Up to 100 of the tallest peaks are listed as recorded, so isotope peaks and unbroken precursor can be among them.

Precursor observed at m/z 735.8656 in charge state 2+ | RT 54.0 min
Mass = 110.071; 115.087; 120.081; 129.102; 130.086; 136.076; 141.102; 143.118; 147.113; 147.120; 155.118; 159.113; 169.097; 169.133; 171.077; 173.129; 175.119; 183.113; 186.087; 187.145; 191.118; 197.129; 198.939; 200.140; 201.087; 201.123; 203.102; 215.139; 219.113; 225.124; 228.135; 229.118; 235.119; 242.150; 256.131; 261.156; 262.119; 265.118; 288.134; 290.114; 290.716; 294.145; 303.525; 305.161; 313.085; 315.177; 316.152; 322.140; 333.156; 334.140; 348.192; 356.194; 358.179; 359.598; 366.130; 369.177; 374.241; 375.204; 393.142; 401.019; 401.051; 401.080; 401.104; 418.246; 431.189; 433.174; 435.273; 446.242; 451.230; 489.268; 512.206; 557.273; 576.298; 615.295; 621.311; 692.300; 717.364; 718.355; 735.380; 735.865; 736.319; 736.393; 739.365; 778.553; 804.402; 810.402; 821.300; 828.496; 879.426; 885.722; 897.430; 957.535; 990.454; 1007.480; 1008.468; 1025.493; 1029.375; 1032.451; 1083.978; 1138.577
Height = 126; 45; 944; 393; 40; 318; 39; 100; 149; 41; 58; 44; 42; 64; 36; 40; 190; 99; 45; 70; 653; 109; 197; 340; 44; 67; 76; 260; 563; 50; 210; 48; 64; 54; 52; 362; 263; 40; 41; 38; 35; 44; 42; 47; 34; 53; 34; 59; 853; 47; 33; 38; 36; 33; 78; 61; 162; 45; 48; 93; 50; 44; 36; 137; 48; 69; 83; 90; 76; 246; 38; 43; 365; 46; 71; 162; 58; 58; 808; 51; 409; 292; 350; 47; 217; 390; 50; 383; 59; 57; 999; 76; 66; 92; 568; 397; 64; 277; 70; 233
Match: AFNLQSAYSDLNK
ID confidence: very high
Not ruled out: none in contention
Modified residues: none; Chemical formula: C65H99N17O22; Matched intensity: 61%; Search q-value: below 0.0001; Observed mass: 1469.717 Da
Fragment matches: 120.081 [immonium F], 129.102 [y1-H2O], 130.086 [y1-NH3], 136.076 [immonium Y], 147.113 [y1], 191.118 [a2], 200.140 [internal-NL-CO], 201.123 [internal-DL-CO], 219.113 [b2], 228.135 [internal-NL], 229.118 [internal-DL], 242.150 [internal-LQ], 261.156 [y2], 262.119 [internal-FN], 305.161 [a3], 316.152 [internal-SDL], 322.140 [internal-SAY], 333.156 [b3], 356.194 [internal-NLQ], 366.130 [internal-YSD], 374.241 [y3], 375.204 [internal-FNL], 418.246 [a4], 446.242 [b4], 489.268 [y4], 557.273 [b5-NH3], 576.298 [y5], 735.865 [parent 2+], 739.365 [y6], 810.402 [y7], 879.426 [y8-H2O], 897.430 [y8], 1007.480 [y9-H2O], 1008.468 [y9-NH3], 1025.493 [y9], 1138.577 [y10]

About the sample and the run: Taxonomy: Schistosoma mansoni. Experimental condition: material: esophageal fragment; time: adult, 45 days after mouse infection. The peptides come from proteins digested with trypsin.